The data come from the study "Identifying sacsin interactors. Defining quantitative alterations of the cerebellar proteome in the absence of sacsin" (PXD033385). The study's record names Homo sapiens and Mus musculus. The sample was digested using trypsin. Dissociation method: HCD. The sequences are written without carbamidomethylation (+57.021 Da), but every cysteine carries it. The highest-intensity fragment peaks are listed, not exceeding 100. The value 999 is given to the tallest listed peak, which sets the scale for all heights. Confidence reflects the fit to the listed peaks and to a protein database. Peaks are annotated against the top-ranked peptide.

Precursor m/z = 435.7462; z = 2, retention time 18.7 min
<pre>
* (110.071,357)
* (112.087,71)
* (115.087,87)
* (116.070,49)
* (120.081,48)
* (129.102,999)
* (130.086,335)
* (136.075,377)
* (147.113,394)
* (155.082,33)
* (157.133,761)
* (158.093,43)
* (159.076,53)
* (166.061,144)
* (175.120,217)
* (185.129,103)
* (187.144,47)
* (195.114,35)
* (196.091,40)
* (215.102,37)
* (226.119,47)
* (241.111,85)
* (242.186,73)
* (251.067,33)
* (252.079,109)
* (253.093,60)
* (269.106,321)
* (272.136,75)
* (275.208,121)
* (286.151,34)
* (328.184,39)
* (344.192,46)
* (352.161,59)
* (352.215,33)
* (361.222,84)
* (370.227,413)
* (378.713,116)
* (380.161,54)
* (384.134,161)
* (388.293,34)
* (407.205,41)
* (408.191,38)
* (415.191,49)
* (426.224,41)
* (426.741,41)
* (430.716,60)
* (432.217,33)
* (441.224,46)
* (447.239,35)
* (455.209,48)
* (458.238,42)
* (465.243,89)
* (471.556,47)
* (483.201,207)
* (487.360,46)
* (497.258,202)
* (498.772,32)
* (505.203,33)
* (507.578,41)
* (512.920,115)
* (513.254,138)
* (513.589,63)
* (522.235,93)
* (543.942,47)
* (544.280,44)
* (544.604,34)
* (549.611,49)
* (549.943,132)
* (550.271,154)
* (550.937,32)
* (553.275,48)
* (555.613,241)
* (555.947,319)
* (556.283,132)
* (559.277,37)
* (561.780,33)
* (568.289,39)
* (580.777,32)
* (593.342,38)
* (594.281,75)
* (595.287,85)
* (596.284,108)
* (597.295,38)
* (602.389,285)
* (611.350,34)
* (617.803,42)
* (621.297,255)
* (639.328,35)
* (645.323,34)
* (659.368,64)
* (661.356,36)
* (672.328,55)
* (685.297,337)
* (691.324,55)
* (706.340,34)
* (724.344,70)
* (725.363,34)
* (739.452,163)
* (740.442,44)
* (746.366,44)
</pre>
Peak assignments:
imm. H: 110.071
y1-H2O+: 129.102
y1-NH3+: 130.086
y1+: 147.113
a2+: 241.111
b2+: 269.106
y2+: 275.208
internal-DVI: 328.184
internal-HDV: 352.161
y6-H2O++: 361.222
y6++: 370.227
b3+: 384.134
y3+: 388.293
precursor-H2O++: 426.741
a4+: 455.209
internal-HDVI: 465.243
b4+: 483.201
y4+: 487.360
a5+: 568.289
b5+: 596.284
y5+: 602.389
y6+: 739.452
ID: MHDVIKK (prob. 0.99)
Modifications: none | Molecular formula: C38H67N11O10S | Monoisotopic mass: 869.4793 Da | Bond coverage: 6 of 6 | Protein: Syntaxin-binding protein 1 (STXBP1, P61764) | Protein positions: 15-21 | Taxon: Homo sapiens | Measured neutral mass: 869.478 Da | Cleavage: one end was not made by the enzyme | Stretches of unproven order: none